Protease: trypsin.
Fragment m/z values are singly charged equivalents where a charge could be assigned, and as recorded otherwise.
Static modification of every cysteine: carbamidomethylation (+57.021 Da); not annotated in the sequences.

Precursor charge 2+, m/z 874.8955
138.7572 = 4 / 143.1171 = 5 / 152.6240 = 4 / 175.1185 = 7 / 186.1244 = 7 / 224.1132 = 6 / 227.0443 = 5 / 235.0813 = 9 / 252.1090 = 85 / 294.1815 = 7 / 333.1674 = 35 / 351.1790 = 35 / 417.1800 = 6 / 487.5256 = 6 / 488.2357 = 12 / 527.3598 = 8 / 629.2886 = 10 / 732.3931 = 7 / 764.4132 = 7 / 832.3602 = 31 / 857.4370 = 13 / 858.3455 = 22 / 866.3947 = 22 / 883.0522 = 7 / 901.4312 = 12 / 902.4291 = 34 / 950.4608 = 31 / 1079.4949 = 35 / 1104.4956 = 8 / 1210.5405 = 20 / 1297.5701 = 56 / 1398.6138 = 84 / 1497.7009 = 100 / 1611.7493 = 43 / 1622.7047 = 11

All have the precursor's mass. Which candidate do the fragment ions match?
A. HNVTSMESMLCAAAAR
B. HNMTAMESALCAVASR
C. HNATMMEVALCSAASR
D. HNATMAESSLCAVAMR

Chosen: A (HNVTSMESMLCAAAAR). Matched ions (b and y): 11 for A, 4 for B, 4 for C and 4 for D.

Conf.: 99%
Annotated peaks: y1 175.1185; a2 224.1132; b2-NH3 235.0813; b2 252.1090; b3-H2O 333.1674; b3 351.1790; y7 732.3931; prec-NH3²⁺ 866.3947; y9 950.4608; y10 1079.4949; y11 1210.5405; y12 1297.5701; y13 1398.6138; y14 1497.7009; y15 1611.7493